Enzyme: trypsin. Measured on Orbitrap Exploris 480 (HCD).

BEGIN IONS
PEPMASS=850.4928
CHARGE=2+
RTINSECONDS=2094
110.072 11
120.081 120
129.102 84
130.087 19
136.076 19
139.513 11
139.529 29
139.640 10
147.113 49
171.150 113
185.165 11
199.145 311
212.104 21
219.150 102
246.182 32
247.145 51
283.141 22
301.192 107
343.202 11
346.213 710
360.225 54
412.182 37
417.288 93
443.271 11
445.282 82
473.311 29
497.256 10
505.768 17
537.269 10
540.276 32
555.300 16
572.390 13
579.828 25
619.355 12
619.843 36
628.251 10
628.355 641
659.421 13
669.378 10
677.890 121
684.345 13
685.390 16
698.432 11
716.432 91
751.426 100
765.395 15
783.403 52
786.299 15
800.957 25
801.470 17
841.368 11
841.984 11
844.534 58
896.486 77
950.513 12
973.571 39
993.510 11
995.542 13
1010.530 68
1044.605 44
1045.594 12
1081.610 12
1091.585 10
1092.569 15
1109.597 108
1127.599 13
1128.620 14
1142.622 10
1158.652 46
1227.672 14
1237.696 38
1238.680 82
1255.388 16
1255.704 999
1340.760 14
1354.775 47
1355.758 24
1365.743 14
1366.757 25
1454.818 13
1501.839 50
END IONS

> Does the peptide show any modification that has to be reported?
Nope.

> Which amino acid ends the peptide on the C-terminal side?
Lysine, written K.

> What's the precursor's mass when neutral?
1698.971 Da, i.e. (m/z − 1.00728) × 2.

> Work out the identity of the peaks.
y12 (1255.70); b3 (346.21); y12++ (628.36); b2 (199.15); y13++ (677.89); immonium F (120.08); a2 (171.15); int(VF-CO) (219.15); y14++ (751.43); a4 (417.29); y7 (716.43); y1-H2O (129.10); y12-NH3 (1238.68); b4 (445.28); y8 (844.53); y3 (360.23); int(VF) (247.15); y14 (1501.84); y1 (147.11); y13 (1354.78); y11 (1158.65); y10 (1044.61); y9 (973.57); y12-H2O (1237.70); int(PNAE) (412.18); y12-NH3++ (619.84); y2 (246.18); int(PNAEK) (540.28); y4 (473.31); y15++ (800.96); y11++ (579.83); int(PNA) (283.14); int(PN) (212.10); y1-NH3 (130.09); b12 (1227.67); b13 (1340.76); b14 (1454.82); y12-H2O++ (619.36); y3-NH3 (343.20); p-NH3++ (841.98); y13-NH3++ (669.38)

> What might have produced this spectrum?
{"VVFVPNAEKGSVINVK": 0.99}

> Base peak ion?
mz=1255.704; ion=y12; description=the last 12 residues (PNAEKGSVINVK), charge 1+

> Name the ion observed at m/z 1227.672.
At m/z 1227.672: b12, corresponding to the first 12 residues (VVFVPNAEKGSV), charge 1+.